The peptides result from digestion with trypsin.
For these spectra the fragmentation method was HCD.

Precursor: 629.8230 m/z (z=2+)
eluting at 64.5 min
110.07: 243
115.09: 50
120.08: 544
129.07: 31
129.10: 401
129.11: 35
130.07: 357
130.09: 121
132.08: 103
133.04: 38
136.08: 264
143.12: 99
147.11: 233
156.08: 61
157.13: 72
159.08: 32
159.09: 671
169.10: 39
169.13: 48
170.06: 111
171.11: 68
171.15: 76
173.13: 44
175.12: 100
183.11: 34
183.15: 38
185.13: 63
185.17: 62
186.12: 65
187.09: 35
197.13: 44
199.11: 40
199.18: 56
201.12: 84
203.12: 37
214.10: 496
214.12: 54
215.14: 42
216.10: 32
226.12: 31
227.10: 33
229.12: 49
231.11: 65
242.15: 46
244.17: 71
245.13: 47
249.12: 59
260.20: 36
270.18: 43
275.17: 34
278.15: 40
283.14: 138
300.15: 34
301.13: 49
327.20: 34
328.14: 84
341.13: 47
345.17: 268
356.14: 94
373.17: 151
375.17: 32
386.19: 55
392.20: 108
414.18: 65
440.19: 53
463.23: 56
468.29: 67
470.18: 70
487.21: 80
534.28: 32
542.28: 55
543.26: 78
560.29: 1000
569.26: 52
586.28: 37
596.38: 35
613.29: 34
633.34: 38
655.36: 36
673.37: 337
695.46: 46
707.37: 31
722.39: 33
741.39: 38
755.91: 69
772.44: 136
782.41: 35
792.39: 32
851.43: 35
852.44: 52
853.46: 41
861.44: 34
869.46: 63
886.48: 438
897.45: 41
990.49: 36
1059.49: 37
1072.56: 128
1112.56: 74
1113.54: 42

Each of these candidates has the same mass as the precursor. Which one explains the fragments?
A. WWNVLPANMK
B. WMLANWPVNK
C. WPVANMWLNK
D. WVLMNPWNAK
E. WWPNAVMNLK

It's A: WWNVLPANMK. How many b and y ions match? 12 for A, 2 for B, 2 for C, 3 for D and 5 for E.

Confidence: 99%
Fragment assignments:
y1-H2O 129.10
y1-NH3 130.09
y1 147.11
W immonium 159.09
PA internal 169.10
NV-CO internal 186.12
NV internal 214.12
y2 278.15
PAN internal 283.14
WN internal 301.13
NVL internal 327.20
a2 345.17
b2 373.17
y3-NH3 375.17
y3 392.20
PANM internal 414.18
y4 463.23
b3-NH3 470.18
b3 487.21
y5-NH3 543.26
y5 560.29
b4-NH3 569.26
b4 586.28
y6 673.37
y7 772.44
y8-NH3 869.46
y8 886.48
y9 1072.56